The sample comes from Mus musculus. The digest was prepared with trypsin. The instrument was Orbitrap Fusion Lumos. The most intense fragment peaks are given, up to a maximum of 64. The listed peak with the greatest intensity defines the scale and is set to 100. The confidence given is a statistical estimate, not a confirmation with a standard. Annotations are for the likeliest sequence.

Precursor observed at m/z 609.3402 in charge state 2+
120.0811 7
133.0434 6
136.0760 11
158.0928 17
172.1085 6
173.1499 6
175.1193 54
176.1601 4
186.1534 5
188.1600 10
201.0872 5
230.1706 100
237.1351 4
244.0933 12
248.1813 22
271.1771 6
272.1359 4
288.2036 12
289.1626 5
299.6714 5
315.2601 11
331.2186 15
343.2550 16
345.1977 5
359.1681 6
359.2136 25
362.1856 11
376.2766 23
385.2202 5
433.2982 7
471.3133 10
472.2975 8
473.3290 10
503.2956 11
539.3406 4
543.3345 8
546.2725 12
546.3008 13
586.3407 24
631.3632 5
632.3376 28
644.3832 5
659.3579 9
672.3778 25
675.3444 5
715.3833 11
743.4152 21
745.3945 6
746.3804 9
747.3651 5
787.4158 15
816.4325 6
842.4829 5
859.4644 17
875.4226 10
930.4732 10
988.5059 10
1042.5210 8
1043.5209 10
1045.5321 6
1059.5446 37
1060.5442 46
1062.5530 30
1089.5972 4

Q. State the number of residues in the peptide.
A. 10 residues in total.

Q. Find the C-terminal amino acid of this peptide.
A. That is arginine (R).

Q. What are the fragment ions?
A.
m/z 175.1193: y1 +R
m/z 289.1626: y3 +GG
m/z 546.3008: y6 +AVS
m/z 675.3444: y7 +E
m/z 746.3804: y8 +A
m/z 859.4644: y9 +L
m/z 359.2136: b1 +(tmt)-E
m/z 472.2975: b2 +L
m/z 543.3345: b3 +A
m/z 672.3778: b4 +E
m/z 743.4152: b5 +A
m/z 842.4829: b6 +V
m/z 158.0928: y1-NH3
m/z 272.1359: y3-NH3
m/z 359.1681: y4-NH3
m/z 331.2186: a1
m/z 644.3832: a4
m/z 230.1706: whole tag

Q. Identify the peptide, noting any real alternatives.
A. (tmt)-ELAEAVSGGR
Confidence in the match: 99%
Further peaks fit a co-eluting peptide: (tmt)-LQDETNLR (2+, m/z 609.34): y2 288.2036, b2 471.3133, y4 503.2956, b3 586.3407, y5 632.3376, b4 715.3833, y6 747.3651, b5 816.4325, y7 875.4226, b6 930.4732